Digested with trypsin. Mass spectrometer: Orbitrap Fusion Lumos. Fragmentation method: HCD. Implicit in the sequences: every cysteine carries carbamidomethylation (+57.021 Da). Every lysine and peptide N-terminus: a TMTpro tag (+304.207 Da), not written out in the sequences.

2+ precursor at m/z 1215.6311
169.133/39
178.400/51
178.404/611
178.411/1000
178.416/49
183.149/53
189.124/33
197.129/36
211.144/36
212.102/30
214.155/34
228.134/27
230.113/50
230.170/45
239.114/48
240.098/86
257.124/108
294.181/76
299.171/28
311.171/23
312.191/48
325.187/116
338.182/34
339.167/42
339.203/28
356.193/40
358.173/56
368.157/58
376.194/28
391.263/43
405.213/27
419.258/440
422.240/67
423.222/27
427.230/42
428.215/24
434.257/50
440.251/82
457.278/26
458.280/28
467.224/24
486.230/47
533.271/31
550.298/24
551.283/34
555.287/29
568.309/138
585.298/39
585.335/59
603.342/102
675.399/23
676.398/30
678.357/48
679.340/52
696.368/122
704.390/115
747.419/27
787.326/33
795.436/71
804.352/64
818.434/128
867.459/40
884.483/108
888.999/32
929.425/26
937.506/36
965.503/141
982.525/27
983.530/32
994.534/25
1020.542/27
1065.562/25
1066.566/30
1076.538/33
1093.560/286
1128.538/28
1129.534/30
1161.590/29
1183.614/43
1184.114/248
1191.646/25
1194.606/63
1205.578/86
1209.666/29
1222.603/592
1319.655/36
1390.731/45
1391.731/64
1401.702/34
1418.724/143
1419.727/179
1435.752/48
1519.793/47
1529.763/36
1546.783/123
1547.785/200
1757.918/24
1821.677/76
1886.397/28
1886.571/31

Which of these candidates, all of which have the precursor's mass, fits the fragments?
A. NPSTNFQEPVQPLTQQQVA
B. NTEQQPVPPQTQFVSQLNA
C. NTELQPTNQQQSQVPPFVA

Choice A, NPSTNFQEPVQPLTQQQVA. Count of matched b and y ions: 12 for A, 1 for B and 2 for C.

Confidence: 99%
Fragment annotation:
y2 189.124
y8 884.483
b1 419.258
b3 603.342
b4 704.390
b5 818.434
b6 965.503
b7 1093.560
b8 1222.603
b9 1319.655
b10 1418.724
b11 1546.783
y3-H2O 299.171
y4-H2O 427.230
y4-NH3 428.215
y8-NH3 867.459
y9-H2O 994.534
y11-NH3 1191.646
b3-H2O 585.335
b7-NH3 1076.538
b8-NH3 1205.578
b10-NH3 1401.702
b11-NH3 1529.763
a1 391.263
a4 676.398
a6 937.506
a7 1065.562
a8 1194.606
a10 1390.731
int. PLT-H2O 294.181
int. PLT 312.191
int. PVQ 325.187
int. QPL 339.203
int. QQV 356.193
int. TQQ 358.173
int. PVQP 422.240
int. QPLT 440.251
int. TQQQ 486.230
int. PLTQQ 568.309
int. PLTQQQ 696.368
a7+i 1066.566
a10+i 1391.731
b10+i 1419.727
b11+i 1547.785